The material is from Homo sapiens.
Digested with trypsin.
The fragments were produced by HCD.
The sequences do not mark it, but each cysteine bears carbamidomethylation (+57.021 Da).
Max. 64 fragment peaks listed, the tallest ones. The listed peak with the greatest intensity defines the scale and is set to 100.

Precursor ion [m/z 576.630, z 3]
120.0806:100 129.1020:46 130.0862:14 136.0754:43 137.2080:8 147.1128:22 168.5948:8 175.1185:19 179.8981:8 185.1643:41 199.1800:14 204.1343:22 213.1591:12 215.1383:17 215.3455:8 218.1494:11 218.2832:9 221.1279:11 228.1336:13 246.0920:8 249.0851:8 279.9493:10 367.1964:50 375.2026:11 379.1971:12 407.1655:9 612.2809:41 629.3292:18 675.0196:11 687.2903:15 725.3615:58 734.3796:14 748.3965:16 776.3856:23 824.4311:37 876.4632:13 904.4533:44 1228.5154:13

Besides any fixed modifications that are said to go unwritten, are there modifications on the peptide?
The answer is no.

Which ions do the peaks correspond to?
y1 +K: 147.1128
y2 +G: 204.1343
y3 +Y: 367.1964
y5 +NM: 612.2809
y6 +L: 725.3615
y7 +V: 824.4311
b5: 629.3292
b6 +F: 776.3856
b7 +Q: 904.4533
y1-H2O: 129.1020
y1-NH3: 130.0862
y12-H2O++: 734.3796
a2: 215.1383
a6: 748.3965
a7: 876.4632
internal VL-CO: 185.1643
internal VL: 213.1591
internal QV: 228.1336
internal NM: 246.0920
internal FQV: 375.2026
Imm-F: 120.0806
Imm-Y: 136.0754

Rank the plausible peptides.
LERETFQVLNMYGK
Estimated probability: 0.99

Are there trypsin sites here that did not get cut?
Count: 1. Location: after R3.

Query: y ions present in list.
y1, y2, y3, y5, y6 and y7.

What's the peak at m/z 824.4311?
Peak m/z 824.4311 -> y7: the last 7 residues (VLNMYGK), charge 1+.

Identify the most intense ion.
The peak at m/z 120.0806 is Imm-F: the immonium ion of phenylalanine.